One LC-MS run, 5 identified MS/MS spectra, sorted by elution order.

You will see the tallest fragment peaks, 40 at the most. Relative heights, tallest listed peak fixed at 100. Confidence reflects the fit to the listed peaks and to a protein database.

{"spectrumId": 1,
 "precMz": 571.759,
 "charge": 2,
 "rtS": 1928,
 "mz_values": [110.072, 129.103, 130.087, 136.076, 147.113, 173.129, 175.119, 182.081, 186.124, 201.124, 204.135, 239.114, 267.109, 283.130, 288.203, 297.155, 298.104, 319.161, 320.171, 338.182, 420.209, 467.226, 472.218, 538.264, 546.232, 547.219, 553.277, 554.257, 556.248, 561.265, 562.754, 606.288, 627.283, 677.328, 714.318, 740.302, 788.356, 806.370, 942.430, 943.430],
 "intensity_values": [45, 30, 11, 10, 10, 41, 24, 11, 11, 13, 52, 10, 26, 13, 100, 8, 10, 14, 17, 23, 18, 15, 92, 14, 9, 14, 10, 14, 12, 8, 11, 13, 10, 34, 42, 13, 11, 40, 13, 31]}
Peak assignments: 175.119 -> y1 +R, 556.248 -> y4 +HED, 627.283 -> y5 +A, 714.318 -> y6 +S, 942.430 -> y8 +DI, 298.104 -> b3-H2O, 562.754 -> p-H2O++, 110.072 -> immonium H
Proposed peptides:
1) EADISAHEDR [0.99]
Intensity explained: 19%
Cleavages seen: 5 of 9

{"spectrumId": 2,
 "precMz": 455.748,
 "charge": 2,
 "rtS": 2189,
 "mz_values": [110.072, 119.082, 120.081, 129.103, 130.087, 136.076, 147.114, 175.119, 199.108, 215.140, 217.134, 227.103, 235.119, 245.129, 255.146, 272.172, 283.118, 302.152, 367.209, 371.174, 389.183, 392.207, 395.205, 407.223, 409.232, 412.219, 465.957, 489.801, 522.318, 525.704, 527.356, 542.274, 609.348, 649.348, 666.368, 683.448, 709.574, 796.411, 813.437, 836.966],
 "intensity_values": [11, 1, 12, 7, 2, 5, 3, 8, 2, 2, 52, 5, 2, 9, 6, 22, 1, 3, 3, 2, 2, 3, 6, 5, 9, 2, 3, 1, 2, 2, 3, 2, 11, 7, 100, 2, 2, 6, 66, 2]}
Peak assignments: 175.119 -> y1 +R, 272.172 -> y2 +P, 409.232 -> y3 +H, 522.318 -> y4 +I, 609.348 -> y5 +S, 666.368 -> y6 +G, 813.437 -> y7 +F, 407.223 -> y7++, 245.129 -> b2 +PF, 302.152 -> b3 +G, 389.183 -> b4 +S, 255.146 -> y2-NH3, 392.207 -> y3-NH3, 649.348 -> y6-NH3, 796.411 -> y7-NH3, 371.174 -> b4-H2O, 217.134 -> a2, 235.119 -> int(HP), 395.205 -> int(GSIH), 110.072 -> immonium H, 120.081 -> immonium F
Proposed peptides:
1) PFGSIHPR [0.99]
Intensity explained: 87%
Cleavages seen: 7 of 7

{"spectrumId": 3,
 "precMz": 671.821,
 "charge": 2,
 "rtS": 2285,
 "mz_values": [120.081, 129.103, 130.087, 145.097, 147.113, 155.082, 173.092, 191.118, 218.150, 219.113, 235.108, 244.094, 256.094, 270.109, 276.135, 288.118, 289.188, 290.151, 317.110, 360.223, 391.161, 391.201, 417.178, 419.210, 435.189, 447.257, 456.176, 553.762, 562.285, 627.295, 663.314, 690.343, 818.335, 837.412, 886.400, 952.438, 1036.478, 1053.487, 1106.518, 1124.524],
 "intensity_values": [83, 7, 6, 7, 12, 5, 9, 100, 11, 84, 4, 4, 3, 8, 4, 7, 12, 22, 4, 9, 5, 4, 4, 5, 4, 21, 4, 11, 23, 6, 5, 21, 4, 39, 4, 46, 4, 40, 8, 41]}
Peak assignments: 147.113 -> y1 +K, 218.150 -> y2 +A, 289.188 -> y3 +A, 360.223 -> y4 +A, 447.257 -> y5 +S, 562.285 -> y6 +D, 690.343 -> y7 +Q, 837.412 -> y8 +F, 419.210 -> y8++, 952.438 -> y9 +D, 1053.487 -> y10 +T, 1124.524 -> y11 +A, 219.113 -> b2 +AF, 290.151 -> b3 +A, 391.201 -> b4 +T, 129.103 -> y1-H2O, 130.087 -> y1-NH3, 1106.518 -> y11-H2O, 553.762 -> y11-H2O++, 627.295 -> y12-H2O++, 191.118 -> a2, 145.097 -> int(AT-CO), 155.082 -> int(AT-H2O), 173.092 -> int(AT), 244.094 -> int(QD), 270.109 -> int(ATD-H2O), 276.135 -> int(FQ), 288.118 -> int(ATD), 391.161 -> int(DFQ), 435.189 -> int(FATD), 120.081 -> immonium F
Proposed peptides:
1) AFATDFQDSAAAK [0.99]
Intensity explained: 95%
Cleavages seen: 11 of 12

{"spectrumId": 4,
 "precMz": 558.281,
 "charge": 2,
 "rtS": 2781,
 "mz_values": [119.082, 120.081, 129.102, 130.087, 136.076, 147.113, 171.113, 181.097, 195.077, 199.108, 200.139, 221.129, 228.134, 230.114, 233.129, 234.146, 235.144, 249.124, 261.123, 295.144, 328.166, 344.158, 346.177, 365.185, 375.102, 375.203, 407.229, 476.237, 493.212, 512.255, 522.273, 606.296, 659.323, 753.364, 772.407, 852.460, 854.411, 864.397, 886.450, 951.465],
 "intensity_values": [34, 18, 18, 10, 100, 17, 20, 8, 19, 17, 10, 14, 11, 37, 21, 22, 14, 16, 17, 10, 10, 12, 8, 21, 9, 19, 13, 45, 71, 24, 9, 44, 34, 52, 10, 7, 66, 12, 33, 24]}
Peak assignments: 147.113 -> y1 +K, 234.146 -> y2 +S, 365.185 -> y3 +M, 512.255 -> y4 +F, 659.323 -> y5 +F, 772.407 -> y6 +I, 886.450 -> y7 +N, 230.114 -> b2 +TQ, 344.158 -> b3 +N, 129.102 -> y1-H2O, 130.087 -> y1-NH3, 375.203 -> int(NIF), 522.273 -> int(NIFF), 120.081 -> immonium F
Proposed peptides:
1) TQNIFFMSK [0.99]
Intensity explained: 30%
Cleavages seen: 7 of 8

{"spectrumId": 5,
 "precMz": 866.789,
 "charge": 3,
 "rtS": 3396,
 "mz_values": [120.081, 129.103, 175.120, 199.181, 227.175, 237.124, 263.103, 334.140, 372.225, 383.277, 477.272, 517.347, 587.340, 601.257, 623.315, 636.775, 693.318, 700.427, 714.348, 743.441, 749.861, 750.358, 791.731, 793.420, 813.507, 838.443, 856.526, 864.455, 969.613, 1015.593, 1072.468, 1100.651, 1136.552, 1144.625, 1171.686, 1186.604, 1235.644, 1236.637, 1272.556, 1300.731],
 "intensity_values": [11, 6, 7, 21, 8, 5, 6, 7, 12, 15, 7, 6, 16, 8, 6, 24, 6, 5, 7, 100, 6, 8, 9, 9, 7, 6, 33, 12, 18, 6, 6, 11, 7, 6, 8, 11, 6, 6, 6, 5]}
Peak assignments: 175.120 -> y1 +R, 517.347 -> y4 +TLK, 743.441 -> y6 +PE, 372.225 -> y6++, 856.526 -> y7 +L, 969.613 -> y8 +L, 1100.651 -> y9 +M, 1171.686 -> y10 +A, 1300.731 -> y11 +E, 1186.604 -> y20++, 227.175 -> b2 +IL, 714.348 -> b12++, 749.861 -> b13++ +A, 793.420 -> b7-NH3, 199.181 -> a2, 750.358 -> b13++ iso1
Proposed peptides:
1) ILPDQDKMEEVEAMLLPETLKR [0.90]
Intensity explained: 58%
Cleavages seen: 9 of 21

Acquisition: The specimen is from Homo sapiens. Fragmentation was carried out by HCD.